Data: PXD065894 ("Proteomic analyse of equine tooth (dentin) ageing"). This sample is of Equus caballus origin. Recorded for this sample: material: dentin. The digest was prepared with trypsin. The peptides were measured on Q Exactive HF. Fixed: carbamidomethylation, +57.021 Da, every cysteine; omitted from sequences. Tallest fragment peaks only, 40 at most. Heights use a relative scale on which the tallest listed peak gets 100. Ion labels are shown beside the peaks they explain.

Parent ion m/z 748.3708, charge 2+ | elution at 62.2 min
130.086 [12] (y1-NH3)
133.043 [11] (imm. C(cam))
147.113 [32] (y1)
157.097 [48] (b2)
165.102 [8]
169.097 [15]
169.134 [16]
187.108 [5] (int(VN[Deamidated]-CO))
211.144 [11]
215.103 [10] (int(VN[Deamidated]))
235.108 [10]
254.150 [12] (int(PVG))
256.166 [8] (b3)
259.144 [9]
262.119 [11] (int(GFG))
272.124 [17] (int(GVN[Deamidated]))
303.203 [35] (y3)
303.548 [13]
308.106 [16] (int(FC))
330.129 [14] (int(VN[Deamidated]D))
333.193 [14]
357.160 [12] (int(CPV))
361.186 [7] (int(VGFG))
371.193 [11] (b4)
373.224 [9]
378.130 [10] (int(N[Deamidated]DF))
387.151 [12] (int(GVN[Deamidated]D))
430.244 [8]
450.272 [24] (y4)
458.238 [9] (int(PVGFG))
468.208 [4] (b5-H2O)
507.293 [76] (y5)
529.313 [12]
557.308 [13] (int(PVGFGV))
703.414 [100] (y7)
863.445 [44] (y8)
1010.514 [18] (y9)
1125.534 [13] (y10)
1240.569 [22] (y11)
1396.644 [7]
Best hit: VGVN[Deamidated]DFCPVGFGVK
Confidence in the match: very high
Could also be: none close
Modified residues: deamidation on N4
Chemical formula: C68H102N16O20S
Monoisotopic mass: 1494.7177 Da
Backbone bonds with an ion: 10 of 13
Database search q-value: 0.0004
Order not fixed by the main ion series: V1-G2, P8-V9, G12-V13